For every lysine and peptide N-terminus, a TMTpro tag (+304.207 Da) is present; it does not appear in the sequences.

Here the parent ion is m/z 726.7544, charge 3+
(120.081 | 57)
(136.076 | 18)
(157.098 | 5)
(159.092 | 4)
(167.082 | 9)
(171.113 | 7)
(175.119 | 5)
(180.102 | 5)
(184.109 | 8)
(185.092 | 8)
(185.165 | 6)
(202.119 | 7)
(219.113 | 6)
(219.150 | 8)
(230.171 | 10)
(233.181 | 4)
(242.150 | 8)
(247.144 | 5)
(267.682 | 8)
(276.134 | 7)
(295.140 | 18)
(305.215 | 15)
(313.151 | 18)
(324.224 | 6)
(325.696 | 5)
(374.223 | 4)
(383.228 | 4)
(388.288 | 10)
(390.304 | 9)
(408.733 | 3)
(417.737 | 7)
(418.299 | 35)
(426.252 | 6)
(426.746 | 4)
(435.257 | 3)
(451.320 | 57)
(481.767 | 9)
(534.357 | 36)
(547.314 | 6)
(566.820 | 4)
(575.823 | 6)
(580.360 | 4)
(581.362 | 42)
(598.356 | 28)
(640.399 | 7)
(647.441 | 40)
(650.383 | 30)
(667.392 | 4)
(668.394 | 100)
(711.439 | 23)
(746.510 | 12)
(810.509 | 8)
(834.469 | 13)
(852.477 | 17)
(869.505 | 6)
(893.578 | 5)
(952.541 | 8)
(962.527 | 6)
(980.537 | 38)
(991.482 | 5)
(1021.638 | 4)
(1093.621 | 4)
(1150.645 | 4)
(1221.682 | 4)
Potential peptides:
1. LYSPSQIGAFVLM[Oxidation]K, probability 99%
PTMs: oxidation on M13; Elemental formula: C89[13C]14H166N18[15N]4O26S; Mass error: -0.1 ppm; Bond coverage: 12 of 13; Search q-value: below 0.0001; Taxon: Homo sapiens; Observed mass: 2177.241 Da; Order not fixed by the main ion series: P4-S5
Peak assignments: 120.081 = immonium F, 136.076 = immonium Y, 157.098 = internal SP-CO, 167.082 = internal SP-H2O, 171.113 = internal IG, 185.092 = internal SP, 219.113 = internal AF, 219.150 = internal FV-CO, 242.150 = internal QI, 247.144 = internal FV, 276.134 = internal GAF, 295.140 = internal PSQ-H2O, 305.215 = tag ion, 313.151 = internal PSQ, 390.304 = a1+, 418.299 = b1+, 451.320 = y1+, 534.357 = y2-CH4SO+, 581.362 = b2+, 598.356 = y2+, 640.399 = a3+, 647.441 = y3-CH4SO+, 650.383 = b3-H2O+, 668.394 = b3+, 711.439 = y3+, 746.510 = y4-CH4SO+, 810.509 = y4+, 834.469 = b5-H2O+, 852.477 = b5+, 893.578 = y5-CH4SO+, 952.541 = a6+, 962.527 = b6-H2O+, 980.537 = b6+, 1021.638 = y7-CH4SO+, 1093.621 = b7+, 1150.645 = b8+, 1221.682 = b9+

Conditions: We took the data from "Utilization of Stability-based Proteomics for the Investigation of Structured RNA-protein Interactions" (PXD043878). The specimen is from Homo sapiens. Experimental condition: strain: LNCaP; material: nuclear lysate. Enzyme: trypsin. Instrument: Orbitrap Exploris 480, HCD.